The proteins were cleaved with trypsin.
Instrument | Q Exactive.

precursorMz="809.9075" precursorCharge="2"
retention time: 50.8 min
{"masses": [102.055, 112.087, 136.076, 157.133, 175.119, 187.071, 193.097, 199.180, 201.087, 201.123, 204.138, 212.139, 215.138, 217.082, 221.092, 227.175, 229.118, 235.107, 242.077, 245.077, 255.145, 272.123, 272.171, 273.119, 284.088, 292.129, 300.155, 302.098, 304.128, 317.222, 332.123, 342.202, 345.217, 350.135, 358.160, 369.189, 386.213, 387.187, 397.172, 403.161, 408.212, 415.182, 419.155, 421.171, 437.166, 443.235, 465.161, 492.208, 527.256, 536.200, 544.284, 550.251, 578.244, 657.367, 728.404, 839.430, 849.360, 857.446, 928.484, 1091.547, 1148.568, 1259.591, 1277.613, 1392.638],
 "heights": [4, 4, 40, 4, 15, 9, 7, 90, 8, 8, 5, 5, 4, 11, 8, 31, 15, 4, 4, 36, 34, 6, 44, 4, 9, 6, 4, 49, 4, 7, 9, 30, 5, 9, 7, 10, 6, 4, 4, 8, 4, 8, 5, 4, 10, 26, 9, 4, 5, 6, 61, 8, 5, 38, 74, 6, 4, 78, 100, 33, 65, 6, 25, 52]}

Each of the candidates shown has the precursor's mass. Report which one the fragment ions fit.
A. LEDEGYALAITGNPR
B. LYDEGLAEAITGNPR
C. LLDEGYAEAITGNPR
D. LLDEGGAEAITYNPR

C, which is LLDEGYAEAITGNPR. Matches among the b and y ions: 8 for A, 10 for B, 15 for C and 9 for D.

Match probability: 0.99
Identified fragments:
  102.06 immonium E
  112.09 immonium R-NH3
  136.08 immonium Y
  175.12 y1
  187.07 internal EG
  193.10 internal GY-CO
  199.18 a2
  201.09 internal AE
  201.12 internal LD-CO
  215.14 internal IT
  217.08 internal DE-CO
  221.09 internal GY
  227.18 b2
  229.12 internal LD
  235.11 internal YA
  245.08 internal DE
  255.15 y2-NH3
  272.12 internal AEA
  272.17 y2
  273.12 internal TGN
  284.09 internal DEG-H2O
  292.13 internal GYA
  302.10 internal DEG
  332.12 internal EGY-H2O
  342.20 b3
  350.14 internal EGY
  358.16 internal LDE
  369.19 y3-NH3
  386.21 y3
  415.18 internal LDEG
  421.17 internal EGYA
  443.24 y4
  465.16 internal DEGY
  527.26 y5-NH3
  544.28 y5
  657.37 y6
  728.40 y7
  839.43 y8-H2O
  857.45 y8
  928.48 y9
  1091.55 y10
  1148.57 y11
  1259.59 y12-H2O
  1277.61 y12
  1392.64 y13